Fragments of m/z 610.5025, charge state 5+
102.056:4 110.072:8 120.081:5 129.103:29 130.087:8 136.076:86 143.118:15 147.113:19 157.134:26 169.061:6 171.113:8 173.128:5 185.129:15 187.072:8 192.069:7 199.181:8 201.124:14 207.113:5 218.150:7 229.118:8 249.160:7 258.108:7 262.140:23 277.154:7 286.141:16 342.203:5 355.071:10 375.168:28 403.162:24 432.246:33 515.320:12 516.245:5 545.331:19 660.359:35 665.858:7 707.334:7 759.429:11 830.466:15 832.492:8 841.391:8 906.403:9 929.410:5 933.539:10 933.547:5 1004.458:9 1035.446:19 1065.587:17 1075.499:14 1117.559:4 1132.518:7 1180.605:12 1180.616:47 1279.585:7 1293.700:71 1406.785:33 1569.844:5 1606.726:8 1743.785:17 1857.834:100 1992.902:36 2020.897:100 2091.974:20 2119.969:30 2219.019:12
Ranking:
* [Gln->pyro-Glu]-QEKPHTHYAGFTPEHNYVVAVDLGIDK, 99%
Calculated mass: 3047.4777 Da
Precursor error: -0.5 ppm
Matched intensity: 63%
Bonds covered: 17 of 26
Residues whose order the peaks leave open: Q1-H7, T12-E14, G24-I25
Fragment ions:
m/z 147.113: y1
m/z 262.140: y2
m/z 432.246: y4
m/z 545.331: y5
m/z 660.359: y6
m/z 759.429: y7
m/z 830.466: y8
m/z 841.391: b7
m/z 1004.458: b8
m/z 1075.499: b9
m/z 1132.518: b10
m/z 1279.585: b11
m/z 1606.726: b14
m/z 1743.785: b15
m/z 1857.834: b16
m/z 929.410: b16++
m/z 2020.897: b17
m/z 2119.969: b18
m/z 707.334: b18+++
m/z 2219.019: b19
m/z 129.103: y1-H2O
m/z 130.087: y1-NH3
m/z 1992.902: a17
m/z 2091.974: a18
m/z 143.118: int. VA-CO
m/z 171.113: int. VA
m/z 201.124: int. DL-CO
m/z 229.118: int. DL
m/z 286.141: int. AVD
m/z 102.056: immonium E
m/z 110.072: immonium H
m/z 120.081: immonium F
m/z 136.076: immonium Y

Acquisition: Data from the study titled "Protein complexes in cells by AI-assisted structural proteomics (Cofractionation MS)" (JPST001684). The sample is from Bacillus subtilis subsp. subtilis str. 168. Peptides were generated by digestion with trypsin. Tandem mass spectra were obtained on Q Exactive.